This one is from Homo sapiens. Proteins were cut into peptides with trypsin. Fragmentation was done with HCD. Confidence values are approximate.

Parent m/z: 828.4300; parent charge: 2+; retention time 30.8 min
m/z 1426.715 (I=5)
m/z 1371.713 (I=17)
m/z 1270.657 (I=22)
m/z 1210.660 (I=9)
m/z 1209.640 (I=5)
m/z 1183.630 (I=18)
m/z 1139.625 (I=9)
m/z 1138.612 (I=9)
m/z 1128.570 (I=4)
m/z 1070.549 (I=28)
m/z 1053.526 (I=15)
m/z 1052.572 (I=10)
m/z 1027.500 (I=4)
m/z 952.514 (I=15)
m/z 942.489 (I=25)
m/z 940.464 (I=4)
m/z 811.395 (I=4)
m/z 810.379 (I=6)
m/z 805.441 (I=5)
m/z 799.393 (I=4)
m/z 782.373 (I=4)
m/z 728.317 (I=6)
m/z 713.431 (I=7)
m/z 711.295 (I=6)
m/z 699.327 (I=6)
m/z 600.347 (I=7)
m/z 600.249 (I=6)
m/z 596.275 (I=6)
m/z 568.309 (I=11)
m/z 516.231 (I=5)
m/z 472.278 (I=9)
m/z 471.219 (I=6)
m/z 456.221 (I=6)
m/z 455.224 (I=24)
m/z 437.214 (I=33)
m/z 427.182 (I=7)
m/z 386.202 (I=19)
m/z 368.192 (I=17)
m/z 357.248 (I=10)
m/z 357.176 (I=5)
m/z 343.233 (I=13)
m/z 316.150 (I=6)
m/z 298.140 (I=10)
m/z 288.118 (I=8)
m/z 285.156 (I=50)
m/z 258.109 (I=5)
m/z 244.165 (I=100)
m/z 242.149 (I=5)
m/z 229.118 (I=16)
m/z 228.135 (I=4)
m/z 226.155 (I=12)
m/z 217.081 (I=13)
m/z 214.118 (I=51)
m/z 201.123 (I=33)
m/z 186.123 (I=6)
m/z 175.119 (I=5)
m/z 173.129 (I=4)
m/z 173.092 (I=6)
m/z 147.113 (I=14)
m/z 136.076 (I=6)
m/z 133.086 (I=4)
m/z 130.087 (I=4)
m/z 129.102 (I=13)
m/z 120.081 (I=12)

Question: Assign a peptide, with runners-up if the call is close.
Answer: (carb)-GLATSLQNDLQEVPK
Certainty: very strong

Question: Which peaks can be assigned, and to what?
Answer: 129.10 y1-H2O | 130.09 y1-NH3 | 147.11 y1 | 173.09 internal-AT | 173.13 internal-SL-CO | 186.12 a2 | 201.12 internal-SL | 214.12 b2 | 226.16 y2-H2O | 229.12 internal-DL | 242.15 internal-LQ | 244.17 y2 | 258.11 internal-QE | 285.16 b3 | 343.23 y3 | 357.18 internal-DLQ | 368.19 b4-H2O | 386.20 b4 | 455.22 b5-H2O | 471.22 internal-LQND | 472.28 y4 | 568.31 b6-H2O | 811.40 b8-NH3 | 942.49 y8 | 1053.53 y9-NH3 | 1070.55 y9 | 1183.63 y10 | 1270.66 y11 | 1371.71 y12

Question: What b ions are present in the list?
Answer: b2, b3 and b4.

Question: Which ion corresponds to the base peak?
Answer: The m/z 244.165 peak is y2, meaning the last 2 residues (PK), charge 1+.

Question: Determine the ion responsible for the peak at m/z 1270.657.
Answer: Ion y11 is the peak at m/z 1270.657: the last 11 residues (SLQNDLQEVPK), charge 1+.